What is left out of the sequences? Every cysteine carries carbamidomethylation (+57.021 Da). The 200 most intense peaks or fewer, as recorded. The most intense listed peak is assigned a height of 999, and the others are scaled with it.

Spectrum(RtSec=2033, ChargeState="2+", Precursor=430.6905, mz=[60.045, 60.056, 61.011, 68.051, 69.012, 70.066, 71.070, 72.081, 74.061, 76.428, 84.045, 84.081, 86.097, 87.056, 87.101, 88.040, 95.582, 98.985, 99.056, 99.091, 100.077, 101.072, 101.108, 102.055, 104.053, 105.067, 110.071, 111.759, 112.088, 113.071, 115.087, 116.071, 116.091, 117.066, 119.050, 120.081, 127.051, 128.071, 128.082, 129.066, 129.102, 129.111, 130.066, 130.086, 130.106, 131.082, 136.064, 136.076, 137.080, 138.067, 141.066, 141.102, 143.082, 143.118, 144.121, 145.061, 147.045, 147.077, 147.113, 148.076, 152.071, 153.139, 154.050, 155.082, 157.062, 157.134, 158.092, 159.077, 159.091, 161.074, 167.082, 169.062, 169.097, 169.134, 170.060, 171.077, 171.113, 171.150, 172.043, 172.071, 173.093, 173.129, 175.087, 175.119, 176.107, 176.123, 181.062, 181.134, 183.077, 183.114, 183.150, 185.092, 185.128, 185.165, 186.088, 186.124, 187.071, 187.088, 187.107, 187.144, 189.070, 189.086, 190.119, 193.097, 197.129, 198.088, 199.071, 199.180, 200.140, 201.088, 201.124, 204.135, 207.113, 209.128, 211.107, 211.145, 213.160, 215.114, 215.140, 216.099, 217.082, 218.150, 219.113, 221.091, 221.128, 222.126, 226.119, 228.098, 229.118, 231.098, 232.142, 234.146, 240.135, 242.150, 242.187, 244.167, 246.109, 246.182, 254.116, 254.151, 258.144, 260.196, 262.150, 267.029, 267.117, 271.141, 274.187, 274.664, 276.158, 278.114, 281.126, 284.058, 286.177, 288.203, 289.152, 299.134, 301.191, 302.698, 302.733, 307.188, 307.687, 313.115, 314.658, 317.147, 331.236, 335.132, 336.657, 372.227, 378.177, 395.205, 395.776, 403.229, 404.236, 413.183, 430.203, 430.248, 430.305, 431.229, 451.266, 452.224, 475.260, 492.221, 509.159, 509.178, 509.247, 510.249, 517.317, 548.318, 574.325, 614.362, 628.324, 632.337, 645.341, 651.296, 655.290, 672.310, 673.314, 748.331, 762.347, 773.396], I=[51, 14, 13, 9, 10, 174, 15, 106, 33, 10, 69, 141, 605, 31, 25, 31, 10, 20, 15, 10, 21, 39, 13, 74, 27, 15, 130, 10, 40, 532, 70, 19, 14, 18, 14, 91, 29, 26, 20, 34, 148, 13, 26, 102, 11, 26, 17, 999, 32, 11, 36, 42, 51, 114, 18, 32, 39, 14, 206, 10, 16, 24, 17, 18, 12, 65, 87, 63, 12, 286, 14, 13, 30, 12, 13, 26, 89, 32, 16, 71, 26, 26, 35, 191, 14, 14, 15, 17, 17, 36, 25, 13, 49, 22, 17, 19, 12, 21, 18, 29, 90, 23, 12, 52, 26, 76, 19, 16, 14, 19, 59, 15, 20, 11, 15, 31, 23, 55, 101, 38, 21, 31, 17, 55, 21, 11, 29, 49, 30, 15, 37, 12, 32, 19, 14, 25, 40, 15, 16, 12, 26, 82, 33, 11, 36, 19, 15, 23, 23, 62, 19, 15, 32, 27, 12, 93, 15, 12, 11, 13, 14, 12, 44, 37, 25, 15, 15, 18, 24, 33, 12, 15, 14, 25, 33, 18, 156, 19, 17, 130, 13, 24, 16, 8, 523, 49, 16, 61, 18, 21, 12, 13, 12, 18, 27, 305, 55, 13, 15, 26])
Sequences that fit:
* GMYGGYGR (0.99)
PTMs: none
Formula: C37H53N11O11S
Calculated mass: 859.3647 Da
Bonds covered: 6 of 7
Residues the ladder does not order: G1-M2
What each peak is: imm. M 104.053, imm. R-17 112.088, imm. Y 136.076, imm. Y iso1 137.080, y1-17 158.092, a2 161.074, y1 175.119, y1 iso1 176.123, b2 189.070, y2-17 215.114, y2 232.142, internal YGG 278.114, internal GGYG 335.132, y6(2+) 336.657, y3-17 378.177, y3 395.205, y4 452.224, y5-17 492.221, y5 509.247, y5 iso1 510.249, y6-17 655.290, y6 672.310, y6 iso1 673.314

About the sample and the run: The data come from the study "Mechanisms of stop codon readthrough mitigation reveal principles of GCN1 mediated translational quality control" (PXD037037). The study covers Caenorhabditis elegans and Homo sapiens. The peptides come from proteins digested with trypsin. Note that the data were acquired on Q Exactive HF with HCD fragmentation.